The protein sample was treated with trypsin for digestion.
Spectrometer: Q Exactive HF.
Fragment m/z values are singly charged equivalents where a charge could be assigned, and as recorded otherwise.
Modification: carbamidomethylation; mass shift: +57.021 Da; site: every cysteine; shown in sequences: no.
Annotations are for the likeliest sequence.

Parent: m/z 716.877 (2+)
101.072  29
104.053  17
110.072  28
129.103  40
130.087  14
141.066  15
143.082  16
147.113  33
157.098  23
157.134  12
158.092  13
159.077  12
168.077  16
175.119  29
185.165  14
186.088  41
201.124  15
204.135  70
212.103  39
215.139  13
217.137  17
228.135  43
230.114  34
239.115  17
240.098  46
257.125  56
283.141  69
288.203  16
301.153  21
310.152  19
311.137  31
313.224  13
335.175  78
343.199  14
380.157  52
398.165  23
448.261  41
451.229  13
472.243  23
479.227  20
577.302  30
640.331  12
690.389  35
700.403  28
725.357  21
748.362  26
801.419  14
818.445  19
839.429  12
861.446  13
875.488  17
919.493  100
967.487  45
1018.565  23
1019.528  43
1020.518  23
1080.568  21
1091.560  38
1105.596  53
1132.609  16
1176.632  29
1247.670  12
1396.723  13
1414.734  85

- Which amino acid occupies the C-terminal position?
  Lysine (K)

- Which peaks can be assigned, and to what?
  imm M 104.053
y1-H2O 129.103
y1-NH3 130.087
b2 143.082
y1 147.113
b3-H2O 212.103
b3 230.114
b4-H2O 283.141
b4 301.153
y7 748.362
y8 861.446
y10 1019.528
y11 1132.609

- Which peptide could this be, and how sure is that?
  AASAIGTLEANGVMK, probability 95%
Likely co-fragmented peptide: QGAASVTQLEIMGK [z=2] - b2 186.088, y2 204.135, b3 257.125, y3 335.175, y4 448.261, y5 577.302, y6 690.389, y7 818.445, y8 919.493, y9 1018.565, y10 1105.596, y11 1176.632, y12 1247.670